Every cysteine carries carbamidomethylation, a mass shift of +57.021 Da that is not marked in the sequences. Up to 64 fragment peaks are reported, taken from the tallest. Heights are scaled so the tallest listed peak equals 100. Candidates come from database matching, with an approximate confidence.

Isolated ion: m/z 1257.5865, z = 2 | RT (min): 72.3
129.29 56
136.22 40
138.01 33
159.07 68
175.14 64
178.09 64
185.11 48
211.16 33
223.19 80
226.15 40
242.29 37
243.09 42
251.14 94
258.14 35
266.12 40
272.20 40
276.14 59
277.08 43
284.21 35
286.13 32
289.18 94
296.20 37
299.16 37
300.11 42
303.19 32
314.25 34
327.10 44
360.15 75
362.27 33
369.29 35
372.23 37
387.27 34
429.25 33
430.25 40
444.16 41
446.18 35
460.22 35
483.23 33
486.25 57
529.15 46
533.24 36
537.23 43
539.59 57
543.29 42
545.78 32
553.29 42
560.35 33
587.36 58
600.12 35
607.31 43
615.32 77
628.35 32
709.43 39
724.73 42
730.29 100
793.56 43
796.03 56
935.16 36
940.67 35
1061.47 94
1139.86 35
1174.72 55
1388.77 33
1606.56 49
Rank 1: CQAWDLGTNFFLSEDDVVNKR
Assignment confidence: 0.90
Calculated monoisotopic mass: 2513.1645 Da
Share of listed intensity explained: 22%
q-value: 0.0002
Annotated peaks: 175.14 [y(1)+ +R] | 303.19 [y(2)+ +K] | 615.32 [y(5)+ +VVN] | 730.29 [y(6)+ +D] | 1061.47 [y(9)+ +SED] | 1174.72 [y(10)+ +L] | 289.18 [b(2)+ +CQ] | 360.15 [b(3)+ +A] | 159.07 [Imm-W]

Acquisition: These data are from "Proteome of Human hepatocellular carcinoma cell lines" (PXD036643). The biological material was derived from Homo sapiens. The sample: run type: fraction series; strain: HCCLM3; material: cultured cells; health: hepatocellular carcinoma; medium: DMEM with 10% fetal bovine serum; extract: whole-cell lysate tryptic peptides, high-pH reversed-phase fractionated; fraction: 5. The peptides come from proteins digested with trypsin. Which instrument and fragmentation? Q Exactive HF and HCD. Fragment tolerance: 0.5 m/z.